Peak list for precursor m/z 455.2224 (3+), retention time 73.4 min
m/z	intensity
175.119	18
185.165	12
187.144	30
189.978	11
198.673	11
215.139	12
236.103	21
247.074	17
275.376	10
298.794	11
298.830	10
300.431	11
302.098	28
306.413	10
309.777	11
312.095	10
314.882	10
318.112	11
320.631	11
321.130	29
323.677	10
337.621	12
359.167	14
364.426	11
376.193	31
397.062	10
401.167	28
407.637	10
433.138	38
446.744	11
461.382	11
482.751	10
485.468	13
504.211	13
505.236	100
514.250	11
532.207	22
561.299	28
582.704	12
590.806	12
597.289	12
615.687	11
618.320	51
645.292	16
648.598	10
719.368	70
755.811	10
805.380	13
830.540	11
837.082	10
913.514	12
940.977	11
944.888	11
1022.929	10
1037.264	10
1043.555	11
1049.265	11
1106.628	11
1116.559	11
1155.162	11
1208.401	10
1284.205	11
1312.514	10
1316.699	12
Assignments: 175.119 = y1, 376.193 = y3, 505.236 = y4, 618.320 = y5, 719.368 = y6, 247.074 = b2, 318.112 = b3, 433.138 = b4, 532.207 = b5, 645.292 = b6, 359.167 = y3-17, 913.514 = y8-18, 504.211 = a5, 302.098 = int. DAD, 401.167 = int. DADV
Leading candidate: MDADVLTIENSR
Chance of being right: 0.99
Theoretical neutral mass: 1362.6449 Da
Precursor error: +0.3 ppm
Intensity explained: 44%
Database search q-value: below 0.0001
Neutral mass: 1362.645 Da
Stretches of unproven order: M1-D2, N10-S11

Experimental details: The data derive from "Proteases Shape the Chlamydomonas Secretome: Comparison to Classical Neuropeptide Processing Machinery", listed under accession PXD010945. The material is from Chlamydomonas reinhardtii. Sample conditions: material: soluble secretome of mating gametes; extract: SDS-PAGE gel slice, tryptic digest. Proteins were digested with trypsin. Instrument = Orbitrap Fusion.